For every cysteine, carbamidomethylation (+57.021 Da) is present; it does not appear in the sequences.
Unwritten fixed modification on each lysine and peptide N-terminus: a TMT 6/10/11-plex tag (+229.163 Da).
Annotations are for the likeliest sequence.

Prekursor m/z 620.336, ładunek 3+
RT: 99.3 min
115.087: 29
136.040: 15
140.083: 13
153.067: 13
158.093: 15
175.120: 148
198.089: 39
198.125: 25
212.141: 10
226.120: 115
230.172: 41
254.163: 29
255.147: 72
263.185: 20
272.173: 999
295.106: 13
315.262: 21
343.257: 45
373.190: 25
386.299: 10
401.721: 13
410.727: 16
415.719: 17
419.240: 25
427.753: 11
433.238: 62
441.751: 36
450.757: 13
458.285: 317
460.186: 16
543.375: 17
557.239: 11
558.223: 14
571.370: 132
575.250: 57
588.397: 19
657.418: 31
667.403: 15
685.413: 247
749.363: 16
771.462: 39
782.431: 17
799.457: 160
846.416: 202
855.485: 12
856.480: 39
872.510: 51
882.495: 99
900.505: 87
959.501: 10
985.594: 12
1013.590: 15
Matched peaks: 175.120 is y1 +R | 272.173 is y2 +P | 749.363 is y6 | 846.416 is y7 +P | 959.501 is y8 +L | 343.257 is b1 +L | 458.285 is b2 +D | 571.370 is b3 +L | 685.413 is b4 +N | 799.457 is b5 +N | 900.505 is b6 +T | 1013.590 is b7 +L | 158.093 is y1-NH3 | 254.163 is y2-H2O | 255.147 is y2-NH3 | 667.403 is b4-H2O | 782.431 is b5-NH3 | 882.495 is b6-H2O | 315.262 is a1 | 543.375 is a3 | 657.418 is a4 | 771.462 is a5 | 872.510 is a6 | 985.594 is a7 | 198.125 is internal PQ-CO | 226.120 is internal PQ | 373.190 is internal PQF | 575.250 is internal PQFSD | 230.172 is tag ion
Candidate peptides:
- LDLNNTLPQFSDPR 99%
PTMs: only the fixed ones; Elemental formula: C79[13C]4H132N21[15N]O26; Share of listed intensity explained: 87%; Bonds covered: 10 of 13; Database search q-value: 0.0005; From protein: Extracellular solute-binding protein family 5 (Dhaf_3016, B8FZX8); Residues: 296-309; Species: Desulfitobacterium hafniense; Measured neutral mass: 1857.986 Da; Order taken from the database: Q9-D12

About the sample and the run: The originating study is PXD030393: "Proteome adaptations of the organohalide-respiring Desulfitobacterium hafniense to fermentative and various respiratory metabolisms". This one is from Desulfitobacterium hafniense DCB-2. Experimental condition: strain: DCB-2; material: cells; extract: OFF-Gel peptide fraction; fraction: 01. Digestion was done with trypsin. The measurements used Orbitrap Fusion Lumos as the mass spectrometer and HCD for fragmentation.